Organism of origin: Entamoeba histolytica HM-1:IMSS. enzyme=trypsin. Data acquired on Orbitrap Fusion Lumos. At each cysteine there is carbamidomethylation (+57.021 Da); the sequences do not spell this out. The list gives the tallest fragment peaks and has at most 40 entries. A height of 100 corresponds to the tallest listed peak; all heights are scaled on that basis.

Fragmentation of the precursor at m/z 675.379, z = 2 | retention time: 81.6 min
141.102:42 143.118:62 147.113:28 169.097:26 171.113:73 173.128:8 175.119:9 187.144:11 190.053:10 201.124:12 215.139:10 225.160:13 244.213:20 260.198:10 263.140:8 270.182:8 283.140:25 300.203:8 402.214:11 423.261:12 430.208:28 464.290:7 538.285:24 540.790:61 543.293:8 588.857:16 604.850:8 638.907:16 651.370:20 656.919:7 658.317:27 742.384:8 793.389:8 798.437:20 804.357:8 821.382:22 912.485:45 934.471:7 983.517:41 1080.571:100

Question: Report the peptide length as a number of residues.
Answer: Its length is 12 residues.

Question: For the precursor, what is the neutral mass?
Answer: Neutral mass: 1348.743 Da; formula: (m/z − 1.00728) × 2.

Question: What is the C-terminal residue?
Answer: Residue: lysine (K).

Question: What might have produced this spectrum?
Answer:
1) GLVPANFIDYIK [0.99]

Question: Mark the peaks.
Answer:
| m/z | ion |
|---|---|
| 1080.57 | y9 |
| 171.11 | b2 |
| 143.12 | a2 |
| 540.79 | y9(2+) |
| 912.49 | y7 |
| 141.10 | int. PA-CO |
| 983.52 | y8 |
| 147.11 | y1 |
| 430.21 | int. PANF |
| 658.32 | int. PANFID |
| 169.10 | int. PA |
| 283.14 | int. PAN |
| 538.29 | y4 |
| 798.44 | y6 |
| 651.37 | y5 |
| 423.26 | y3 |
| 260.20 | y2 |
| 270.18 | b3 |
| 543.29 | int. PANFI |